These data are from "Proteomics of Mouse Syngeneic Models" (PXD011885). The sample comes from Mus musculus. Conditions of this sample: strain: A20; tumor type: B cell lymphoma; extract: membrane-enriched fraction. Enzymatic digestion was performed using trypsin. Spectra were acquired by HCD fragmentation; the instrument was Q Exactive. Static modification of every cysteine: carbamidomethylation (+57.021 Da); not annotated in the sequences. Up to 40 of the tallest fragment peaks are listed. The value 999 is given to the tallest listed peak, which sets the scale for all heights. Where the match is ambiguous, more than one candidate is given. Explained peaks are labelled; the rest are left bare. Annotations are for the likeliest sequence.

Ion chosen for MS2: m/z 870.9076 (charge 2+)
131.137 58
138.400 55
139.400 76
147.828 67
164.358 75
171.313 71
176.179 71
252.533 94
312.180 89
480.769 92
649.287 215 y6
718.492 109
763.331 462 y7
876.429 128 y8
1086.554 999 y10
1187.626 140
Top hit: YSSDTTPLLNGSSQDR
Confidence: 0.90
PTMs: none
Elemental formula: C71H113N21O30
Calculated monoisotopic mass: 1739.7962 Da
Mass error: +2.5 ppm
Intensity explained: 64%
Bond coverage: 4 of 15
Organism: Mus musculus
Precursor neutral mass: 1739.801 Da
Residues whose order the peaks leave open: Y1-T6, P7-L8, G11-R16